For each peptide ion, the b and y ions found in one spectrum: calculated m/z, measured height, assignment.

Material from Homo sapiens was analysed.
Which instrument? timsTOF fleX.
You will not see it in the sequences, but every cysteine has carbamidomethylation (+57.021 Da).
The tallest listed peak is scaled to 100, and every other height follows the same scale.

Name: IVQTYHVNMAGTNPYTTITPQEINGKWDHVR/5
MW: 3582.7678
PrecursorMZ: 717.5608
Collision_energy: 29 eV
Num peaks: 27
411.246 17 y3
543.774 35 b9 2+
562.802 24 y9 2+
579.292 59 b10 2+
607.803 46 b11 2+
658.327 50 b12 2+
691.352 26 y11 2+
715.348 43 b13 2+
739.879 76 y12 2+
742.388 6 b6
763.875 45 b14 2+
790.402 96 y13 2+
846.944 46 y14 2+
895.930 32 b16 2+
897.468 31 y15 2+
897.469 57 y7
946.454 37 b17 2+
947.992 100 y16 2+
955.500 12 b8
1011.512 32 y8
1029.524 36 y17 2+
1053.520 33 b19 2+
1078.050 25 y18 2+
1086.540 13 b9
1124.596 49 y9
1214.599 31 b11
1429.689 33 b13

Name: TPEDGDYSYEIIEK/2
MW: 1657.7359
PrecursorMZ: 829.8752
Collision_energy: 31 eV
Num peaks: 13
389.239 36 y3
443.177 100 b4
500.199 69 b5
502.324 57 y4
778.289 30 b7
881.461 19 y7
1028.384 42 b9
1044.525 45 y8
1157.427 34 b10
1159.552 19 y9
1216.573 28 y10
1270.511 44 b11
1331.600 49 y11

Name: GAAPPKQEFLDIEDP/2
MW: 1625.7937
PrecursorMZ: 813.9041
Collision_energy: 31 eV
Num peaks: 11
473.224 93 y4
588.251 79 y5
650.362 59 b7
926.473 32 b9
977.446 26 y8
1039.557 91 b10
1154.584 26 b11
1267.668 68 b12
1396.711 33 b13
1427.705 100 y12
1511.738 28 b14

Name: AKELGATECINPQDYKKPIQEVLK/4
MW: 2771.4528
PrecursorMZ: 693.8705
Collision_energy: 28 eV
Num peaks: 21
329.182 81 b3
442.266 69 b4
480.726 88 b9 2+
499.287 63 b5
570.325 49 b6
594.290 93 b11 2+
623.382 100 y10 2+
680.895 70 y11 2+
744.925 64 y12 2+
793.451 77 y13 2+
800.415 51 b8
826.503 53 y7
850.473 77 y14 2+
907.015 53 y15 2+
960.445 40 b9
973.986 49 b17 2+
987.030 50 y16 2+
1051.551 67 y17 2+
1073.530 35 b10
1102.075 68 y18 2+
1187.573 36 b11

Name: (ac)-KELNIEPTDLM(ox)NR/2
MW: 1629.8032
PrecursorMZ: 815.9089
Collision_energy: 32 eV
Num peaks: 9
413.239 48 b3
527.282 41 b4
640.366 45 b5
765.356 27 y6
769.409 100 b6
862.409 24 y7
866.462 27 b7
991.451 36 y8
1104.535 16 y9